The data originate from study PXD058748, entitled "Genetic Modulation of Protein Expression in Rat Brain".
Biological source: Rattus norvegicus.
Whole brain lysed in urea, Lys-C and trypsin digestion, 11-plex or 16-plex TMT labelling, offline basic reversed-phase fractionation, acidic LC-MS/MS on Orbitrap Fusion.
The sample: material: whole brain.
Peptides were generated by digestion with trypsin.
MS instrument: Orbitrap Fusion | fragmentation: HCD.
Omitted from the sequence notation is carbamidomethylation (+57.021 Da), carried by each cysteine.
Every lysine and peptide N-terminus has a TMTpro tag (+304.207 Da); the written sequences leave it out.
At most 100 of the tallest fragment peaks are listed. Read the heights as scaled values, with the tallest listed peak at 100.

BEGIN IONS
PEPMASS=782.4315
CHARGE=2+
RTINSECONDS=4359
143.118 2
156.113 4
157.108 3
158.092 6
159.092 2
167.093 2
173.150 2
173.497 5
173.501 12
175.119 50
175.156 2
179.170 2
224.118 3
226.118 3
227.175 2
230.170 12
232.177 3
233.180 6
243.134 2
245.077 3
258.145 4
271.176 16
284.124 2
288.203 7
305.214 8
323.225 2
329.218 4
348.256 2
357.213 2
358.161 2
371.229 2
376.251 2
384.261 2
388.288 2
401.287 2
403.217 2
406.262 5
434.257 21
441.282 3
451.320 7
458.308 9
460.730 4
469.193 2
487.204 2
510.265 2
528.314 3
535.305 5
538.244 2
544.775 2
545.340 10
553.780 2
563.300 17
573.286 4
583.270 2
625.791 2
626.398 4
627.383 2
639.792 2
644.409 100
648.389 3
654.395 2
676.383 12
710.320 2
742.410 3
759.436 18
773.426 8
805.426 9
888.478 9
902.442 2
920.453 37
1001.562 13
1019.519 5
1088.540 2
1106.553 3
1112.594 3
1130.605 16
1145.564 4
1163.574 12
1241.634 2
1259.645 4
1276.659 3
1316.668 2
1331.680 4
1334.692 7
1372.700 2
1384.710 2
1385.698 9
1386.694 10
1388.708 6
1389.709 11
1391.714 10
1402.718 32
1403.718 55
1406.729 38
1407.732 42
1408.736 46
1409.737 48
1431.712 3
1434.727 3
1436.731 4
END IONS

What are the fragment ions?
{"175.119": "y1 +R", "288.203": "y2 +L", "401.287": "y3 +I", "458.308": "y4 +G", "545.340": "y5 +S", "644.409": "y6 +V", "759.436": "y7 +D", "888.478": "y8 +E", "1001.562": "y9 +I", "1130.605": "y10 +E", "434.257": "b1 +E", "563.300": "b2 +E", "676.383": "b3 +I", "805.426": "b4 +E", "920.453": "b5 +D", "1019.519": "b6 +V", "1106.553": "b7 +S", "1163.574": "b8 +G", "1276.659": "b9 +I", "157.108": "y1-H2O", "158.092": "y1-NH3", "271.176": "y2-NH3", "384.261": "y3-NH3", "441.282": "y4-NH3", "528.314": "y5-NH3", "626.398": "y6-H2O", "627.383": "y6-NH3", "742.410": "y7-NH3", "1112.594": "y10-H2O", "902.442": "b5-H2O", "1088.540": "b7-H2O", "1145.564": "b8-H2O", "406.262": "a1", "535.305": "a2", "648.389": "a3", "773.426": "parent-H2O++", "227.175": "int IL", "243.134": "int EI", "245.077": "int ED", "258.145": "int SGI", "357.213": "int VSGI", "358.161": "int IED", "371.229": "int SGIL", "487.204": "int EIED", "305.214": "tag ion"}

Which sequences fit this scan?
EEIEDVSGILR
Conf.: 99%
Also possible: none found

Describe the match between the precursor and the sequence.
Since the calculated m/z is 782.4311, the error works out to +0.5 ppm.